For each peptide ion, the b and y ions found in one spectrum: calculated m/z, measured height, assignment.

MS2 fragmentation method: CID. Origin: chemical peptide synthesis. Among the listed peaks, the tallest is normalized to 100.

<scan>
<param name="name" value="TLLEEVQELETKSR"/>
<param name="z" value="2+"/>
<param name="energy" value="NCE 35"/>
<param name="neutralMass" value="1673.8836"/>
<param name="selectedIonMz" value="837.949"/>
<mz>262.151 328.223 390.246 457.266 491.294 495.764 545.299 586.308 609.820 620.336 674.341 685.377 707.377 730.883 733.420 787.425 813.435 862.463 942.478 990.521 1055.562 1089.590 1184.604 1218.632 1285.652 1347.675 1413.747 1460.759 1500.779 1573.843</mz>
<i>8 5 10 6 40 1 5 11 16 36 29 10 1 100 42 9 5 47 13 87 9 57 7 40 3 26 1 11 4 1</i>
<assignment>"y2" "b3" "y3" "b4" "y4" "y8 2+" "y9 2+" "b5" "y10 2+" "y5" "y11 2+" "b6" "b12 2+" "y12 2+" "y6" "y13 2+" "b7" "y7" "b8" "y8" "b9" "y9" "b10" "y10" "b11" "y11" "b12" "y12" "b13" "y13"</assignment>
</scan>

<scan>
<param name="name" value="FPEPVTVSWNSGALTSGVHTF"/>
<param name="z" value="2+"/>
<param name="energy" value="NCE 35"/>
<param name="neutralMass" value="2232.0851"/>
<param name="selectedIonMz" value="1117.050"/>
<mz>374.171 404.193 495.256 503.261 560.283 570.292 647.315 671.340 732.349 748.362 770.408 857.440 861.446 881.942 930.468 932.484 983.987 989.505 994.989 1034.510 1043.516 1043.520 1076.537 1157.563 1190.580 1244.595 1301.616 1372.653 1376.659 1463.691 1485.737 1562.760 1586.785 1663.807 1673.817 1730.838 1762.876 1829.907 1859.929 1966.966 1988.971</mz>
<i>5 9 2 2 5 11 10 4 1 21 28 12 20 4 32 12 42 17 6 52 15 15 31 7 28 4 2 8 27 100 10 15 4 35 3 2 1 17 21 1 3</i>
<assignment>"b3" "y3" "y10 2+" "y4" "y5" "b5" "y6" "b6" "y14 2+" "y7" "b7" "b8" "y8" "y17 2+" "y18 2+" "y9" "b19 2+" "y10" "y19 2+" "b20 2+" "y20 2+" "b9" "y11" "b10" "y12" "b11" "b12" "b13" "y13" "y14" "b14" "y15" "b15" "y16" "b16" "b17" "y17" "b18" "y18" "b19" "y19"</assignment>
</scan>

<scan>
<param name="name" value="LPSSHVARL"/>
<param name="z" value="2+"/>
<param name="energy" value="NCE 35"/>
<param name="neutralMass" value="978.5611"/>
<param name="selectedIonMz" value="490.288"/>
<mz>211.144 288.203 298.176 298.187 311.171 341.703 359.240 385.208 385.219 424.741 433.746 458.309 522.267 595.367 621.336 682.399 692.373 769.432 848.474 866.484</mz>
<i>3 2 6 6 1 4 8 16 16 18 100 9 3 7 3 7 1 18 1 3</i>
<assignment>"b2" "y2" "b3" "y5 2+" "b6 2+" "y6 2+" "y3" "b4" "y7 2+" "b8 2+" "y8 2+" "y4" "b5" "y5" "b6" "y6" "b7" "y7" "b8" "y8"</assignment>
</scan>

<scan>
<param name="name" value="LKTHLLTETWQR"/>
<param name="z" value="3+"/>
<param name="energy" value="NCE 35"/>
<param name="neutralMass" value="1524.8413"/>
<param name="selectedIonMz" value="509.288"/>
<mz>152.092 172.121 175.119 240.650 242.186 245.132 295.656 297.192 303.178 343.234 353.734 360.177 404.258 410.701 467.243 468.779 480.293 489.257 519.303 523.785 590.305 592.315 593.377 612.343 642.838 676.372 706.461 706.886 719.347 807.509 820.395 933.479 936.551 1037.599 1046.563 1183.622 1223.678 1284.670</mz>
<i>1 1 10 3 11 5 14 13 26 3 78 2 38 13 10 43 31 81 24 4 100 11 48 9 96 18 45 45 54 9 92 13 8 3 6 1 1 1</i>
<assignment>"y2 2+" "b3 2+" "y1" "b4 2+" "b2" "y3 2+" "y4 2+" "b5 2+" "y2" "b3" "b6 2+" "y5 2+" "b7 2+" "y6 2+" "y7 2+" "b8 2+" "b4" "y3" "b9 2+" "y8 2+" "y4" "y9 2+" "b5" "b10 2+" "y10 2+" "b11 2+" "b6" "y11 2+" "y5" "b7" "y6" "y7" "b8" "b9" "y8" "y9" "b10" "y10"</assignment>
</scan>

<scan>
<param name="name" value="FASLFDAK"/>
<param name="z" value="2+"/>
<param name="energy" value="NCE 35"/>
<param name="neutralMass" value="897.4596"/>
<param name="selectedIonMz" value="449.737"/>
<mz>147.113 218.150 219.113 306.145 333.177 340.684 376.203 419.229 480.245 566.297 593.329 680.361 681.324 751.398 752.361</mz>
<i>1 12 33 6 2 1 1 3 15 1 9 100 37 7 3</i>
<assignment>"y1" "y2" "b2" "b3" "y3" "y6 2+" "y7 2+" "b4" "y4" "b5" "y5" "y6" "b6" "y7" "b7"</assignment>
</scan>